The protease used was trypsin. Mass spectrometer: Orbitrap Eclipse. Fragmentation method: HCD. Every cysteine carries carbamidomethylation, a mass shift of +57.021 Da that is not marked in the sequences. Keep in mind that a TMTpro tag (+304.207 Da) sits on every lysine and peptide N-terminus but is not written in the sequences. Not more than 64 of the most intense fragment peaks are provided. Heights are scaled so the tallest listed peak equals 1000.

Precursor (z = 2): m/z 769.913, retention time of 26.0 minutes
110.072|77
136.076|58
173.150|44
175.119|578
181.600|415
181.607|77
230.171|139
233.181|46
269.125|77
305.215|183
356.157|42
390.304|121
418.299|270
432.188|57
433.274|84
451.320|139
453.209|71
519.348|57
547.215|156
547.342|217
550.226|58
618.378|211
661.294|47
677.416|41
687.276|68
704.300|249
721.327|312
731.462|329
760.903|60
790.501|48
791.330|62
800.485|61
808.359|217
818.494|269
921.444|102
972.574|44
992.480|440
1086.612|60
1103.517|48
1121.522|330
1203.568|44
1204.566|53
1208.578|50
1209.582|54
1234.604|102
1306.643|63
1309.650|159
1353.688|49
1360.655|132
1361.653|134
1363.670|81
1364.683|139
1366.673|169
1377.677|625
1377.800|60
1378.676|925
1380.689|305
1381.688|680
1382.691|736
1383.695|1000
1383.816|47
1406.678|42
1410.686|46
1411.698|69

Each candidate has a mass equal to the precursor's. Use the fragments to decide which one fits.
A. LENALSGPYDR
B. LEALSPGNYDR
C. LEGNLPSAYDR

Best fit: B

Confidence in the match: near certain
What each peak is: [(136.076, "Imm-Y"), (175.119, "y1"), (269.125, "int. PGN"), (305.215, "tag ion"), (356.157, "int. SPGN"), (390.304, "a1"), (418.299, "b1"), (432.188, "int. PGNY"), (453.209, "y3"), (519.348, "a2"), (547.215, "int. PGNYD"), (547.342, "b2"), (550.226, "y4-NH3"), (618.378, "b3"), (704.300, "y6-NH3"), (721.327, "y6"), (731.462, "b4"), (760.903, "parent-H2O^2"), (790.501, "a5"), (791.330, "y7-NH3"), (800.485, "b5-H2O"), (808.359, "y7"), (818.494, "b5"), (921.444, "y8"), (972.574, "b7"), (992.480, "y9"), (1086.612, "b8"), (1103.517, "y10-H2O"), (1121.522, "y10")]